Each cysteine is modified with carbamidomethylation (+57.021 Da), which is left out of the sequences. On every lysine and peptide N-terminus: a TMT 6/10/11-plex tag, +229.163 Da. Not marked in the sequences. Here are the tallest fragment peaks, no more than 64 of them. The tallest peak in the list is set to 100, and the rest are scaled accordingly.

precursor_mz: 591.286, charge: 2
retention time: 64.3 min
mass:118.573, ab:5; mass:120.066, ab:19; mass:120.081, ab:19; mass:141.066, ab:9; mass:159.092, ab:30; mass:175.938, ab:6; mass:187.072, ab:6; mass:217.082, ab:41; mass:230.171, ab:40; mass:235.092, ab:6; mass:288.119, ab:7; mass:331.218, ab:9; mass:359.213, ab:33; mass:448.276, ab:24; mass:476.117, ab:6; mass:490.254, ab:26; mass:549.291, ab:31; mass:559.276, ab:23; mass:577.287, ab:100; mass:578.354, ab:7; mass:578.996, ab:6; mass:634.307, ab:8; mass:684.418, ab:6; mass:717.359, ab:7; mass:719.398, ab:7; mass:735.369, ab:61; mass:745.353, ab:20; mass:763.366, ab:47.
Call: EMSWIADT - 0.99
PTMs: only the fixed ones
Share of listed intensity explained: 82%
Backbone bonds with an ion: 6 of 7
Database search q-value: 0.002
Peptide ends: one end was not made by the enzyme
Ion assignments: [(120.066, "y1"), (235.092, "y2"), (359.213, "b1"), (490.254, "b2"), (577.287, "b3"), (763.366, "b4"), (217.082, "y2-H2O"), (288.119, "y3-H2O"), (559.276, "b3-H2O"), (745.353, "b4-H2O"), (331.218, "a1"), (549.291, "a3"), (735.369, "a4"), (187.072, "internal AD"), (159.092, "Imm-W"), (230.171, "whole tag")]

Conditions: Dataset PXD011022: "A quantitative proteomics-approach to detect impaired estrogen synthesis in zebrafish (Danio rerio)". The biological material was derived from Danio rerio. Conditions of this sample: material: liver; time: 21 days exposure. The digest was prepared with trypsin. Note that the instrument was Q Exactive.